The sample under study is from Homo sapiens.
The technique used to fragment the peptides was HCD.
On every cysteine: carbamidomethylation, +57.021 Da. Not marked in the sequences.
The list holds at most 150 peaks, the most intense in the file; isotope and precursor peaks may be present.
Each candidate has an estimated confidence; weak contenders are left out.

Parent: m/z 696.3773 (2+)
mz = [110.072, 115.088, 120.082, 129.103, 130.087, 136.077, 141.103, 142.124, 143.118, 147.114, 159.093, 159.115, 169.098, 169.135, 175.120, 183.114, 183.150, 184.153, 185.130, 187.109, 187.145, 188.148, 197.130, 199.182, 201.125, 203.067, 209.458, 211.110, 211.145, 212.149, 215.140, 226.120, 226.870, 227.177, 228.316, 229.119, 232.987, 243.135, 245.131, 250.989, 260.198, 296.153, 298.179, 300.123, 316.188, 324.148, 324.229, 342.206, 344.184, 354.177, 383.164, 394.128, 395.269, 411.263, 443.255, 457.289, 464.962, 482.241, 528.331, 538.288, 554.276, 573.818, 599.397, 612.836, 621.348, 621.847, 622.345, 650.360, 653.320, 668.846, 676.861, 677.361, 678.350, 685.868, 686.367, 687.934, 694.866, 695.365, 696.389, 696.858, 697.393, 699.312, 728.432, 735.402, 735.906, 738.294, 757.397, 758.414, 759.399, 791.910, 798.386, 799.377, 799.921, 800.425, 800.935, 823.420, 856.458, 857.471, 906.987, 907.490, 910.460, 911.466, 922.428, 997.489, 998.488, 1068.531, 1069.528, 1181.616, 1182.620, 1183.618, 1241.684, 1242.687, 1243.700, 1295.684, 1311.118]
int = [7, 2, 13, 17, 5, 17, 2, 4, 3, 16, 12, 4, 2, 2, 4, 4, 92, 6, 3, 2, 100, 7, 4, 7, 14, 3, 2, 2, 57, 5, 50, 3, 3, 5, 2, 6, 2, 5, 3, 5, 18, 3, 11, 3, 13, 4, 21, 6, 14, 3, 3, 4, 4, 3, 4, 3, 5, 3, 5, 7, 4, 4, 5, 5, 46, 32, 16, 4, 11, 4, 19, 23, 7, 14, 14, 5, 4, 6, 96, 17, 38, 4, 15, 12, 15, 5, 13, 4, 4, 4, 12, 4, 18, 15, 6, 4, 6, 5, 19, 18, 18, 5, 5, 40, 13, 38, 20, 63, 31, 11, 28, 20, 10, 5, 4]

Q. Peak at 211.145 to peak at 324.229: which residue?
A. The observed gap, 113.084, agrees with the residue mass of leucine or isoleucine (L/I), 113.084.

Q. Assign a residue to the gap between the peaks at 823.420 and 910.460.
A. The gap comes to 87.040. The residue that fits is serine (S), residue mass 87.032.

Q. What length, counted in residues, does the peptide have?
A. Residue count: 13.

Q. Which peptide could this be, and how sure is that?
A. PILASSGIDYDIK (99%)

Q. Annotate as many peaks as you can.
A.
129.103  y_1-H2O
130.087  y_1-NH3
136.077  Y immonium
147.114  y_1
183.150  a_2
184.153  a_2 13C
211.145  b_2
212.149  b_2 13C
260.198  y_2
324.229  b_3
394.128  DYD internal
395.269  b_4
538.288  y_4
653.320  y_5
823.420  y_7
910.460  y_8
911.466  y_8 13C
997.489  y_9
998.488  y_9 13C
1068.531  y_10
1069.528  y_10 13C
1181.616  y_11
1182.620  y_11 13C
1183.618  y_11 13C2

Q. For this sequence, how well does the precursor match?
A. Referenced to the computed m/z of 696.3745, the error is +4.1 ppm.

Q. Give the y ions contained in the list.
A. y1, y2, y4, y5, y7, y8, y9, y10 and y11.

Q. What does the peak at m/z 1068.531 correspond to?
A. Assignment for m/z 1068.531: y_10, i.e. the last 10 residues (ASSGIDYDIK), charge 1+.

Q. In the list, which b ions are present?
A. b2, b3 and b4.